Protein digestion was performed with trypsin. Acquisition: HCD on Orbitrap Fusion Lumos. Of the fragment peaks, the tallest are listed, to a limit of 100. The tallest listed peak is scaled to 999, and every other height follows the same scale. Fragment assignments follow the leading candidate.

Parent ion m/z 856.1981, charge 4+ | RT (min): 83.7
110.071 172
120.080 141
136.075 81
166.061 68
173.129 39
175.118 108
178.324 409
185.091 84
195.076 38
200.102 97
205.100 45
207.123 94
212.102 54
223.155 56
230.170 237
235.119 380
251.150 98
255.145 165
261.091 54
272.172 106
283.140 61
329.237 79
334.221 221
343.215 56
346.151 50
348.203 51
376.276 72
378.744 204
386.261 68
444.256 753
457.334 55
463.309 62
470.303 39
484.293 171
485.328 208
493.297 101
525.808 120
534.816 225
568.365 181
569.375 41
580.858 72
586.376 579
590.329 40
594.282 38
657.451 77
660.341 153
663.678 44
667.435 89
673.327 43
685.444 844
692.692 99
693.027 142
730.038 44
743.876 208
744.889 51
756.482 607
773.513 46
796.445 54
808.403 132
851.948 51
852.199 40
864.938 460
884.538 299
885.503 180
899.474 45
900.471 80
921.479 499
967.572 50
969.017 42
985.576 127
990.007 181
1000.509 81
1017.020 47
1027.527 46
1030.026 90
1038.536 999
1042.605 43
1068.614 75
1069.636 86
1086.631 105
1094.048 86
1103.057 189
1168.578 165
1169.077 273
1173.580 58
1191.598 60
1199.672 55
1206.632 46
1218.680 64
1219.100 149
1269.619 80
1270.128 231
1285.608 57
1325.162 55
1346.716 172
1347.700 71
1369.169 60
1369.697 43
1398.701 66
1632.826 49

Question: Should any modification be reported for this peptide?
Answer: Yes, list a TMT 6/10/11-plex tag on the N-terminus and carbamidomethylation on C18.

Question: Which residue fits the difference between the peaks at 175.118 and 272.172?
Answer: The peaks are 97.054 apart, matching proline (P) with residue mass 97.053.

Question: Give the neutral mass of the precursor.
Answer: Taking the proton mass 1.00728 off the m/z and then multiplying by 4 gives 3420.763 Da.

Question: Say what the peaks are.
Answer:
* 175.12 = y1 +R
* 272.17 = y2 +P
* 444.26 = y4 +TA
* 673.33 = y6 +ND
* 1000.51 = y9 +DVL
* 743.88 = y13++
* 808.40 = y14++ +E
* 864.94 = y15++ +L
* 921.48 = y16++ +L
* 990.01 = y17++ +H
* 660.34 = y17+++
* 1038.54 = y18++ +P
* 692.69 = y18+++
* 1103.06 = y19++ +E
* 1168.58 = y20++ +M
* 1219.10 = y21++ +T
* 1269.62 = y22++ +T
* 1369.17 = y24++ +AQ
* 329.24 = b1 +[TMT6plex]-V
* 386.26 = b2 +G
* 485.33 = b3 +V
* 586.38 = b4 +T
* 685.44 = b5 +V
* 756.48 = b6 +A
* 884.54 = b7 +Q
* 1086.63 = b9 +TT
* 1346.72 = b11 +ME
* 255.15 = y2-NH3
* 1030.03 = y18-NH3++
* 1094.05 = y19-H2O++
* 568.37 = b4-H2O
* 667.44 = b5-H2O
* 967.57 = b8-H2O
* 1068.61 = b9-H2O
* 1199.67 = b10-H2O
* 457.33 = a3
* 657.45 = a5
* 851.95 = parent-NH3++++
* 200.10 = int AQ
* 207.12 = int PH-CO
* 223.16 = int HL-CO
* 235.12 = int PH
* 251.15 = int HL
* 261.09 = int ME
* 348.20 = int PHL
* 590.33 = int PHLLE
* 110.07 = Imm-H
* 230.17 = whole tag
* 693.03 = y18+++ isotope
* 852.20 = parent-NH3++++ isotope
* 1169.08 = y20++ isotope
* 1270.13 = y22++ isotope

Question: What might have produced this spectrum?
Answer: [TMT6plex]-VGVTVAQTTMEPHLLEAC[Carbamidomethyl]VRDVLNDTAPR (confidence 0.99)

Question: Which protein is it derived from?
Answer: Glutamine--tRNA ligase (QARS1, P47897), residues 539 to 567.